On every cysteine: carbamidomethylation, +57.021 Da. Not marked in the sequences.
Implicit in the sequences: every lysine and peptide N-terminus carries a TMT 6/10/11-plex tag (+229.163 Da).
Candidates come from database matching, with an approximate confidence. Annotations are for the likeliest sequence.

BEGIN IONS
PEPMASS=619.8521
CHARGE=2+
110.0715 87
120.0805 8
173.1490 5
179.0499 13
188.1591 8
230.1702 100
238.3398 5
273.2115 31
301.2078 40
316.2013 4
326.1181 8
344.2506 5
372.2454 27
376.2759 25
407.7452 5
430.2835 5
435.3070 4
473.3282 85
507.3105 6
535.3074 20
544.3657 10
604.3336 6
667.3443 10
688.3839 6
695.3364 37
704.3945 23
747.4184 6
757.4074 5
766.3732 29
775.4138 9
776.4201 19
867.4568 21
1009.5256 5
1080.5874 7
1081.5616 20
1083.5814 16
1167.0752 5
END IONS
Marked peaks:
230.1702: intact tag
273.2115: a1
301.2078: b1
344.2506: a2
372.2454: b2
376.2759: y1
473.3282: y2
507.3105: a3
535.3074: b3
544.3657: y3
667.3443: a4
695.3364: b4
704.3945: y4
766.3732: b5
867.4568: y5
Shortlist:
1) AAYCAPK - 99%
Mods: only the fixed ones
Molecular formula: C50[13C]8H93N11[15N]2O14S
Monoisotopic mass: 1237.6895 Da
Precursor error: +0.1 ppm
Bond coverage: 6 of 6
Specificity: one end was not made by the enzyme
Stretches of unproven order: none

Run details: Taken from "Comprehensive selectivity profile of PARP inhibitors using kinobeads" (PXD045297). Organism of origin: Homo sapiens. Experimental condition: material: lysate mix of HEK293, K-562, HepG2 cells and placenta; method: kinobeads pull-down, TMT labelled. Proteins were subjected to digestion with trypsin.